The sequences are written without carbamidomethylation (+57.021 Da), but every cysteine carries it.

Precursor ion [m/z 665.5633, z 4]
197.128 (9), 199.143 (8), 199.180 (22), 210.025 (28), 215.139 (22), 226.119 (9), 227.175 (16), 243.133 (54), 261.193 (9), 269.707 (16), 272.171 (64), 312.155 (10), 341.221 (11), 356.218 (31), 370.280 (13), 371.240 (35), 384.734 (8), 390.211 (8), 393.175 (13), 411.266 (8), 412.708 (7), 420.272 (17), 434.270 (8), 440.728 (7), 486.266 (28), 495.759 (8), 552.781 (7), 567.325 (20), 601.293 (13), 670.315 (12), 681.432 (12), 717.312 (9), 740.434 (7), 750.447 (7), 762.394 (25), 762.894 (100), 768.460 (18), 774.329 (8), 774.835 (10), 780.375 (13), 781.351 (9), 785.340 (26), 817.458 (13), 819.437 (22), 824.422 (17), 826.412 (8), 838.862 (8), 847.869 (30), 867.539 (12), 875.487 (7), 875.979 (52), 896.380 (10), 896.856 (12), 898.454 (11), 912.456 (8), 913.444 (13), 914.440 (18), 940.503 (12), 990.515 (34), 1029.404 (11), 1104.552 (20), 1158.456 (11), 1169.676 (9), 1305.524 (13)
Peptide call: KKLPVDSVFNKFEDEDS(+79.97)DDVPR
Probability correct: 99%
Alternative assignments: -
Chemical formula: C113H176N29O43P | Matched intensity: 35% | Backbone bonds with an ion: 8 of 21 | Species: Mus musculus | Order not fixed by the main ion series: K1-L3, P4-D6, F9-S17, P21-R22
Assigned peaks: 272.171: y2 | 371.240: y3 | 486.266: y4 | 601.293: y5 | 896.856: y14++ | 370.280: b3 | 681.432: b6 | 341.221: b6++ | 768.460: b7 | 384.734: b7++ | 434.270: b8++ | 670.315: y6-H3PO4 | 785.340: y7-H3PO4 | 393.175: y7-H3PO4++ | 1029.404: y9-H3PO4 | 1158.456: y10-H3PO4 | 1305.524: y11-H3PO4 | 717.312: y12-H3PO4++ | 774.329: y13-H3PO4++ | 847.869: y14-H3PO4++ | 750.447: b7-H2O | 312.155: int. PVD | 390.211: int. FNK | 774.835: y13-H3PO4++ 13C

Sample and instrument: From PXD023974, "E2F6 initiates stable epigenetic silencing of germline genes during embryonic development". Sample from Mus musculus. Data were collected on Q Exactive Plus.